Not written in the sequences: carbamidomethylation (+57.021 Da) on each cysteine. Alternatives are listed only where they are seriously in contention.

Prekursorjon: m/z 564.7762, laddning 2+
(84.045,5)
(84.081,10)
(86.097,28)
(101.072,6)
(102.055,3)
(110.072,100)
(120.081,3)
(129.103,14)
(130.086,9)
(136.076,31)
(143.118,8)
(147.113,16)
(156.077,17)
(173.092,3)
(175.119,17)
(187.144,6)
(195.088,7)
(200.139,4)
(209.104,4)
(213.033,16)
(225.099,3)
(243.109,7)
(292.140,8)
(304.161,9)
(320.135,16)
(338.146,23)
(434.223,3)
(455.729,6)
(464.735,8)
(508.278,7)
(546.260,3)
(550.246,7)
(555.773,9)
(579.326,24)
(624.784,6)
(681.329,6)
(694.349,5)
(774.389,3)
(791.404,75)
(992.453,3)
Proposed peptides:
* EAHPDFIGSR - 99%
Molecular formula: C49H73N15O16 | Theoretical neutral mass: 1127.5360 Da | Error: +1.7 ppm | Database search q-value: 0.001 | Neutral mass: 1127.538 Da | Order not fixed by the main ion series: E1-A2, F6-S9
Fragment assignments: 84.045 immonium E-H2O; 86.097 immonium L/I; 102.055 a1; 110.072 immonium H; 120.081 immonium F; 173.092 a2; 175.119 y1; 209.104 AH internal; 320.135 b3-H2O; 338.146 b3; 455.729 y8-H2O++; 464.735 y8++; 555.773 prec-H2O++; 579.326 y5; 694.349 y6; 791.404 y7

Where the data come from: Taxon: Drosophila melanogaster. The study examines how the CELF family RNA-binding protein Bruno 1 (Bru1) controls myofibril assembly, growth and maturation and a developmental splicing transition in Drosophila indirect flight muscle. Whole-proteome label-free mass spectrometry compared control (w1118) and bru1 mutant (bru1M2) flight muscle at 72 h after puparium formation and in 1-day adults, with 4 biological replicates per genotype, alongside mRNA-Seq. Conditions of this sample: material: flight muscle. The proteins were cleaved with trypsin. Run on Q Exactive HF, fragmented with HCD.